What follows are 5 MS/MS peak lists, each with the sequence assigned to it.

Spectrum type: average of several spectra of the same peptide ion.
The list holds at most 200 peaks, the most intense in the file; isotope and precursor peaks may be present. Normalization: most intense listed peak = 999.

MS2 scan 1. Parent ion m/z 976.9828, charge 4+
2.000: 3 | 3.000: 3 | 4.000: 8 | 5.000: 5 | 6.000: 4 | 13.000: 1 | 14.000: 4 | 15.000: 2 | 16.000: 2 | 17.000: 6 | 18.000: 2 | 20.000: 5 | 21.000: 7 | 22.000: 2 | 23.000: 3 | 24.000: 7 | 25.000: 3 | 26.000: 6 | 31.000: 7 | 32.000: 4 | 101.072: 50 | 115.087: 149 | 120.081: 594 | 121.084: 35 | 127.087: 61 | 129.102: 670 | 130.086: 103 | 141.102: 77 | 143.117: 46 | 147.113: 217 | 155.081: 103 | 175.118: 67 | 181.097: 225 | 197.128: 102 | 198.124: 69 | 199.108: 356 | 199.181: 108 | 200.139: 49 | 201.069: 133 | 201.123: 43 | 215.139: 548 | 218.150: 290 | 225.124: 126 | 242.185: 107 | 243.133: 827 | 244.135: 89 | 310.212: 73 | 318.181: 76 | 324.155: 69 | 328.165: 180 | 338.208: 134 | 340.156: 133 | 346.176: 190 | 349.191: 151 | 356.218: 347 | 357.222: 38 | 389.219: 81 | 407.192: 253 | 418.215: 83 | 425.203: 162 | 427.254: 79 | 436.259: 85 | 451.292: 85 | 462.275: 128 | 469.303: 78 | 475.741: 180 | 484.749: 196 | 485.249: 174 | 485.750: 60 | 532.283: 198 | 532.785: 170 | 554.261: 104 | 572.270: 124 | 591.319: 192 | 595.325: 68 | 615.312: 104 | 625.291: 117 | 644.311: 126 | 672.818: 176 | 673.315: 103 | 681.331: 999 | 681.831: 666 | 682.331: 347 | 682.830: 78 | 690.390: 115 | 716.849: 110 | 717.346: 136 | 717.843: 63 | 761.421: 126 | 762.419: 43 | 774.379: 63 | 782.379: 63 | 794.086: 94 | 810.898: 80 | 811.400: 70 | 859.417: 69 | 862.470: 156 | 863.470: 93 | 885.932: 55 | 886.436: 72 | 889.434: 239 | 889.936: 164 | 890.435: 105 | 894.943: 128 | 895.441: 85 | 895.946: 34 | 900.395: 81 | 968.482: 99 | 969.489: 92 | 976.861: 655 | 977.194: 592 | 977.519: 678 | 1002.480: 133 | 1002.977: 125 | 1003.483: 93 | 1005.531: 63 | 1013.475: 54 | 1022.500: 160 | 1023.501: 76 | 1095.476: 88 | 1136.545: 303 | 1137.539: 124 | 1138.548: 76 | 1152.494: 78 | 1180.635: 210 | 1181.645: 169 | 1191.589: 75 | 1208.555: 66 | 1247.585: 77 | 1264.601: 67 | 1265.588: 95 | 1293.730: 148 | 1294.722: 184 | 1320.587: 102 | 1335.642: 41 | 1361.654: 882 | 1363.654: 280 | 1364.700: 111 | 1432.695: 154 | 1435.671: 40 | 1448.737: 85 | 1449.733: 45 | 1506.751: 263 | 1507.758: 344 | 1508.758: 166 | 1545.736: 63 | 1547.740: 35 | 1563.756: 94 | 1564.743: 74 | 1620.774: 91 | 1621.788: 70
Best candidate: ELIIADNVHGESGLDGPALPEPTFAPQNC[+57.0215]TAVELMAK (high, 99%)
Modified residues: carbamidomethylation on C29
Bonds covered: 26 of 36
Identified fragments: 147.113 -> y1; 218.150 -> y2; 349.191 -> y3; 462.275 -> y4; 591.319 -> y5; 690.390 -> y6; 761.421 -> y7; 862.470 -> y8; 1022.500 -> y9; 1136.545 -> y10; 1264.601 -> y11; 1361.654 -> y12; 681.331 -> y12²⁺; 1432.695 -> y13; 716.849 -> y13²⁺; 889.434 -> y16²⁺; 1002.480 -> y18²⁺; 243.133 -> b2; 356.218 -> b3; 469.303 -> b4; 1005.531 -> b9; 1191.589 -> b11; 1335.642 -> b13; 1448.737 -> b14; 1563.756 -> b15; 782.379 -> b15²⁺; 1620.774 -> b16; 810.898 -> b16²⁺; 859.417 -> b17²⁺; 894.943 -> b18²⁺; 129.102 -> y1-H2O; 130.086 -> y1-NH3; 200.139 -> y2-H2O; 201.123 -> y2-NH3; 1247.585 -> y11-NH3; 672.818 -> y12-NH3²⁺; 225.124 -> b2-H2O; 338.208 -> b3-H2O; 451.292 -> b4-H2O; 885.932 -> b18-H2O²⁺; 886.436 -> b18-NH3²⁺; 215.139 -> a2; 127.087 -> internal GP-CO; 155.081 -> internal GP; 181.097 -> internal PT-H2O; 199.108 -> internal PT; 324.155 -> internal PEP; 328.165 -> internal PTF-H2O; 340.156 -> internal PQN; 346.176 -> internal PTF; 425.203 -> internal PEPT; 572.270 -> internal PEPTF; 101.072 -> imm(Q); 120.081 -> imm(F); 121.084 -> imm(F) isotope; 244.135 -> b2 isotope; 357.222 -> b3 isotope; 673.315 -> y12-NH3²⁺ isotope; 681.831 -> y12²⁺ isotope; 682.331 -> y12²⁺ 2nd isotope; 682.830 -> y12²⁺ 3rd isotope; 717.346 -> y13²⁺ isotope; 717.843 -> y13²⁺ 2nd isotope; 762.419 -> y7 isotope; 811.400 -> b16²⁺ isotope; 863.470 -> y8 isotope; 889.936 -> y16²⁺ isotope; 890.435 -> y16²⁺ 2nd isotope; 895.441 -> b18²⁺ isotope; 895.946 -> b18²⁺ 2nd isotope; 1002.977 -> y18²⁺ isotope; 1003.483 -> y18²⁺ 2nd isotope; 1023.501 -> y9 isotope; 1137.539 -> y10 isotope; 1138.548 -> y10 2nd isotope; 1265.588 -> y11 isotope; 1449.733 -> b14 isotope; 1564.743 -> b15 isotope; 1621.788 -> b16 isotope

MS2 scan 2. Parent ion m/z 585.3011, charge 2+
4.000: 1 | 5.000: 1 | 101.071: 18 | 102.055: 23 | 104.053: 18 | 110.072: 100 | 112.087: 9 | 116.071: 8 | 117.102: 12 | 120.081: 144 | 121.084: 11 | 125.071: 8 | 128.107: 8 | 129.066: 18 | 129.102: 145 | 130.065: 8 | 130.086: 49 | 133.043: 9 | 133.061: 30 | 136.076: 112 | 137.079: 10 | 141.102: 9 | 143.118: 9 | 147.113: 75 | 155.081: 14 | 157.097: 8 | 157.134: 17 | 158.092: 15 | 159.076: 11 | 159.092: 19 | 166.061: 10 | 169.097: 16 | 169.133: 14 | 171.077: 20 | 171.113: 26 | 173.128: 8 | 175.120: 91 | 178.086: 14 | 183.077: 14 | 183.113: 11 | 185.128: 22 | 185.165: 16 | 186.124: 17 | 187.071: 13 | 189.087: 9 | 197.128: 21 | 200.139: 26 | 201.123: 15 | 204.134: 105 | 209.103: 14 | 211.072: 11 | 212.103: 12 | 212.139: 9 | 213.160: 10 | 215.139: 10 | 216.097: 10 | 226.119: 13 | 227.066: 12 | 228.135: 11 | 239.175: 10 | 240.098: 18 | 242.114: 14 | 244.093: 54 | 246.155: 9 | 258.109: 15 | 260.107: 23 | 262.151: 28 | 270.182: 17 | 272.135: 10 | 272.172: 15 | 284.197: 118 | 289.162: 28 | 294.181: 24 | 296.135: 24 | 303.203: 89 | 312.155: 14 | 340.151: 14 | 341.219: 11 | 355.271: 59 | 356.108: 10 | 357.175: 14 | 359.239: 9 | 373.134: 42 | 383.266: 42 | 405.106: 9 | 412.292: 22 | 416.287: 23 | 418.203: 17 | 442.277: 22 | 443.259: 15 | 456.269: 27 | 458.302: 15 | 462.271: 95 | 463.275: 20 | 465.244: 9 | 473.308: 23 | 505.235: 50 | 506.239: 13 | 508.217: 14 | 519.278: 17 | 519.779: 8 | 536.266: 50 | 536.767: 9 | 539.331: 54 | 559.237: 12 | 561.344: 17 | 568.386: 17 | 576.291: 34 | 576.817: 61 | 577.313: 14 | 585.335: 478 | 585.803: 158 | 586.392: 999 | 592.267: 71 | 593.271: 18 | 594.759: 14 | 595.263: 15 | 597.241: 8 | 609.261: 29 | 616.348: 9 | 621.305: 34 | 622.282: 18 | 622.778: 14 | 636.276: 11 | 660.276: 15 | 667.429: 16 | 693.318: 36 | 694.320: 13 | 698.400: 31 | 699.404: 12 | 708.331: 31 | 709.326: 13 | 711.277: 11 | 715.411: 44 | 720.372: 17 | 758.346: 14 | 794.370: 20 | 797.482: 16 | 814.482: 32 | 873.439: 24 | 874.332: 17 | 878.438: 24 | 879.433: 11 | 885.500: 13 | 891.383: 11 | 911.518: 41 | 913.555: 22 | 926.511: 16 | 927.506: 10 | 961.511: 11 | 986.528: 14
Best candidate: DQEVHVPAFK (high, 99%)
Modified residues: none
Bonds covered: 7 of 9
Identified fragments: 147.113 -> y1; 294.181 -> y2; 462.271 -> y4; 561.344 -> y5; 698.400 -> y6; 926.511 -> y8; 244.093 -> b2; 373.134 -> b3; 609.261 -> b5; 708.331 -> b6; 129.102 -> y1-H2O; 130.086 -> y1-NH3; 519.278 -> y9-NH3²⁺; 227.066 -> b2-NH3; 356.108 -> b3-NH3; 216.097 -> a2; 576.291 -> p-H2O²⁺; 357.175 -> internal QEV; 465.244 -> internal EVHV; 101.071 -> imm(Q); 102.055 -> imm(E); 110.072 -> imm(H); 120.081 -> imm(F); 121.084 -> imm(F) isotope; 463.275 -> y4 isotope; 519.779 -> y9-NH3²⁺ isotope; 699.404 -> y6 isotope; 709.326 -> b6 isotope; 927.506 -> y8 isotope

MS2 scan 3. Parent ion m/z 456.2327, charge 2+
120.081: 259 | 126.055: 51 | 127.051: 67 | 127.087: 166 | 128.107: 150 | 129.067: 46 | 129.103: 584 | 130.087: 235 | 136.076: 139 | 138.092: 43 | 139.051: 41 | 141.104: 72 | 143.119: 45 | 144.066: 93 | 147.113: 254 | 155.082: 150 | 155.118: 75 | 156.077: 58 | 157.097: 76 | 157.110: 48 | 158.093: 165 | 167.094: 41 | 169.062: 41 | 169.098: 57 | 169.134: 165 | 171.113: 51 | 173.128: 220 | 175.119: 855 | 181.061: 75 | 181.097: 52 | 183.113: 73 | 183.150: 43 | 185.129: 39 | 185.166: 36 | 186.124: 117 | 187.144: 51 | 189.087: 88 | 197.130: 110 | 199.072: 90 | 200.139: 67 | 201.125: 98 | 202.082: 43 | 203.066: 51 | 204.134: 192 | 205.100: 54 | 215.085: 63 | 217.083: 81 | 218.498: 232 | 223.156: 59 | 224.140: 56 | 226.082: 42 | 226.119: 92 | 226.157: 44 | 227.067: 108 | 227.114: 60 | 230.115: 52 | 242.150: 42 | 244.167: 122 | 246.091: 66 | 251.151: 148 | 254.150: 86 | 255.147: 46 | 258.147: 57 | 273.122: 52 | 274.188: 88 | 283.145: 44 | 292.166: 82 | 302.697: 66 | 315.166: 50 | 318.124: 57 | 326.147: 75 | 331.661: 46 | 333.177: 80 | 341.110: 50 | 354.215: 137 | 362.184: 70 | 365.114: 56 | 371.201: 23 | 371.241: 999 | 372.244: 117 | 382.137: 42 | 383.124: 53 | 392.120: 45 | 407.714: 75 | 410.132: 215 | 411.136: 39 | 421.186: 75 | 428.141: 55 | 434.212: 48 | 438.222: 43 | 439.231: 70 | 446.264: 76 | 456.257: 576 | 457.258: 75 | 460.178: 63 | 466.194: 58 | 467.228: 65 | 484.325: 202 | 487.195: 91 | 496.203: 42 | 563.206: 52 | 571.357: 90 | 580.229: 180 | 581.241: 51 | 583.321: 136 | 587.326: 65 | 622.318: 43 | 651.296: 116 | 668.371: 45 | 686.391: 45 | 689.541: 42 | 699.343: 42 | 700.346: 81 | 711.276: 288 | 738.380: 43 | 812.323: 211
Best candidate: E[-18.0106]DNSLPVR (high, 99%)
Modified residues: cyclisation to pyroglutamate on E1
Bonds covered: 6 of 7
Identified fragments: 175.119 -> y1; 274.188 -> y2; 371.241 -> y3; 484.325 -> y4; 571.357 -> y5; 227.067 -> b2; 341.110 -> b3; 428.141 -> b4; 157.110 -> y1-H2O; 158.093 -> y1-NH3; 354.215 -> y3-NH3; 668.371 -> y6-NH3; 410.132 -> b4-H2O; 199.072 -> a2; 315.166 -> internal NSL; 372.244 -> y3 isotope; 411.136 -> b4-H2O isotope

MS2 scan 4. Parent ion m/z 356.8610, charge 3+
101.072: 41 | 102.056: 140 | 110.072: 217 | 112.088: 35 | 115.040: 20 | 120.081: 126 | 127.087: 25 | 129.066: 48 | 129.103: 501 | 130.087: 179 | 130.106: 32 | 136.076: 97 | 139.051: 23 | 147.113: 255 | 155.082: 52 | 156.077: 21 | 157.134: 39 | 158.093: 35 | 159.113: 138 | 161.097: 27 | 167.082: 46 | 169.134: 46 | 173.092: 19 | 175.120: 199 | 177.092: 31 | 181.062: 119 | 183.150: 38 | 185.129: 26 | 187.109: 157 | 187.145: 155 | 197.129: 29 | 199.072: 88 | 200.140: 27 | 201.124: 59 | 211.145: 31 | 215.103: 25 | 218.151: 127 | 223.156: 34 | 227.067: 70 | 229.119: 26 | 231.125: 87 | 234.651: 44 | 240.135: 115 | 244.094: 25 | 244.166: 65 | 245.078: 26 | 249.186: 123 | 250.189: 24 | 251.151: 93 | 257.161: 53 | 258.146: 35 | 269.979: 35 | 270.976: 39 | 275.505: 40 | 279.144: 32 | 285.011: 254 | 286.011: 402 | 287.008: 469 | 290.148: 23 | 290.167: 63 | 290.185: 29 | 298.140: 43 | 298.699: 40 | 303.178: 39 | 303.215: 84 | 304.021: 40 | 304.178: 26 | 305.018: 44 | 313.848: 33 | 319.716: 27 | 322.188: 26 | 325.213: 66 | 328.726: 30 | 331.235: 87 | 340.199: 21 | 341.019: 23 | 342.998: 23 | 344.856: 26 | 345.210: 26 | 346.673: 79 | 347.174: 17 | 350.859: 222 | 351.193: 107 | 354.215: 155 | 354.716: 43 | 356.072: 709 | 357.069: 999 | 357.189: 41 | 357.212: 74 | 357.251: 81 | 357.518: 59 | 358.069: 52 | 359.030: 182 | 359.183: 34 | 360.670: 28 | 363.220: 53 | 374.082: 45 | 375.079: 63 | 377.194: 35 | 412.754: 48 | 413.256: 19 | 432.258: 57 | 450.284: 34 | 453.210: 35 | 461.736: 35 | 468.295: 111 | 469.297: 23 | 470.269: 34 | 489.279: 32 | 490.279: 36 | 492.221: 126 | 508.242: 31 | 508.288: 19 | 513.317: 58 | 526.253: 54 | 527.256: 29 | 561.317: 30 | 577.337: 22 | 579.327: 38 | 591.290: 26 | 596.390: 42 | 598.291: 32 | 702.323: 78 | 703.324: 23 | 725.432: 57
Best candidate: EDVEKHLAK (high, 99%)
Modified residues: none
Bonds covered: 8 of 8
Identified fragments: 147.113 -> y1; 218.151 -> y2; 331.235 -> y3; 468.295 -> y4; 234.651 -> y4²⁺; 596.390 -> y5; 298.699 -> y5²⁺; 725.432 -> y6; 363.220 -> y6²⁺; 412.754 -> y7²⁺; 275.505 -> y7³⁺; 470.269 -> y8²⁺; 313.848 -> y8³⁺; 245.078 -> b2; 461.736 -> b8²⁺; 129.103 -> y1-H2O; 130.087 -> y1-NH3; 200.140 -> y2-H2O; 201.124 -> y2-NH3; 450.284 -> y4-H2O; 290.185 -> y5-NH3²⁺; 354.215 -> y6-H2O²⁺; 227.067 -> b2-H2O; 360.670 -> b6-H2O²⁺; 102.056 -> a1; 350.859 -> p-H2O³⁺; 322.188 -> internal HLA; 357.212 -> internal VEK; 508.288 -> internal EKHL; 110.072 -> imm(H); 130.106 -> y1-H2O isotope; 351.193 -> p-H2O³⁺ isotope; 354.716 -> y6-H2O²⁺ isotope; 413.256 -> y7²⁺ isotope; 469.297 -> y4 isotope

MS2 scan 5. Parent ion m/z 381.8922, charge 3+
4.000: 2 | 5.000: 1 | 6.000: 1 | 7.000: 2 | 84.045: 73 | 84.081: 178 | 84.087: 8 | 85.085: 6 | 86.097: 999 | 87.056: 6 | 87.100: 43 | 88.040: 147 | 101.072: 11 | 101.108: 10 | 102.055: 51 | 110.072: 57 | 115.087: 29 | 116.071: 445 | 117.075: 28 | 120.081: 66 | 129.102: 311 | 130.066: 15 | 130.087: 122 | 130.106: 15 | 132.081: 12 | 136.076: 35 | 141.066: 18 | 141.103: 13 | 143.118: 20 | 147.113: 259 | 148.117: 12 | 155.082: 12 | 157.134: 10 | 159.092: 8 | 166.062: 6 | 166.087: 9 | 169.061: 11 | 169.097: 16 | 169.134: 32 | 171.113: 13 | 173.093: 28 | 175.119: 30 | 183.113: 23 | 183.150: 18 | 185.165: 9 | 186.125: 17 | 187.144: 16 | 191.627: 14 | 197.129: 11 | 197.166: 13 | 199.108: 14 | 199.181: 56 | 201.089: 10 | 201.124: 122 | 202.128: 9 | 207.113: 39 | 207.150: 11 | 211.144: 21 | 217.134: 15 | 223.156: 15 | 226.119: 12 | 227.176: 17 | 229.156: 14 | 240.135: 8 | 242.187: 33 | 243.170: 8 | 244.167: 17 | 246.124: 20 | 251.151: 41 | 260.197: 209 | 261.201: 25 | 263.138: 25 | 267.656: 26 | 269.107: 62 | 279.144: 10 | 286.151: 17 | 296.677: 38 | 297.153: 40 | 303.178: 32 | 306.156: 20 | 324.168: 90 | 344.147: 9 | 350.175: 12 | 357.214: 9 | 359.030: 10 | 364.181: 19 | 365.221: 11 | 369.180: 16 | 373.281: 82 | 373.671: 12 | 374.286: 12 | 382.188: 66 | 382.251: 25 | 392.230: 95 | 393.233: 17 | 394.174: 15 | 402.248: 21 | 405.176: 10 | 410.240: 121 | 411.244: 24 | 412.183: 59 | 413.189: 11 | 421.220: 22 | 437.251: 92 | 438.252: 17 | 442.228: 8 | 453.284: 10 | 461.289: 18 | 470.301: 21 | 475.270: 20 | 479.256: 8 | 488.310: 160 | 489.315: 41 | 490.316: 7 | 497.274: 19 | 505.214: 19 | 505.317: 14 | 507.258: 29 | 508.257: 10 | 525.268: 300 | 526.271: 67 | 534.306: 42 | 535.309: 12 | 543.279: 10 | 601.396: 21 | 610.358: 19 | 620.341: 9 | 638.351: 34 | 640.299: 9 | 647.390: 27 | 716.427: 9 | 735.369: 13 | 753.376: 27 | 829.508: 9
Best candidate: EGKLDLDILK (high, 99%)
Modified residues: none
Bonds covered: 7 of 9
Identified fragments: 147.113 -> y1; 260.197 -> y2; 373.281 -> y3; 187.144 -> y3²⁺; 488.310 -> y4; 601.396 -> y5; 716.427 -> y6; 829.508 -> y7; 543.279 -> b5; 129.102 -> y1-H2O; 130.087 -> y1-NH3; 242.187 -> y2-H2O; 243.170 -> y2-NH3; 470.301 -> y4-H2O; 169.061 -> b2-H2O; 297.153 -> b3-H2O; 410.240 -> b4-H2O; 525.268 -> b5-H2O; 263.138 -> b5-H2O²⁺; 638.351 -> b6-H2O; 753.376 -> b7-H2O; 102.055 -> a1; 186.125 -> internal GK; 199.181 -> internal IL-CO; 227.176 -> internal IL; 344.147 -> internal DLD; 357.214 -> internal KLD; 84.045 -> imm(E-H2O); 84.081 -> imm(K-NH3); 86.097 -> imm(L/I); 88.040 -> imm(D); 101.108 -> imm(K); 85.085 -> imm(K-NH3) isotope; 87.100 -> imm(L/I) isotope; 130.106 -> y1-H2O isotope; 148.117 -> y1 isotope; 261.201 -> y2 isotope; 374.286 -> y3 isotope; 411.244 -> b4-H2O isotope; 489.315 -> y4 isotope; 490.316 -> y4 2nd isotope; 526.271 -> b5-H2O isotope

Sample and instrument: The sample derives from Escherichia coli. Fragmented using HCD.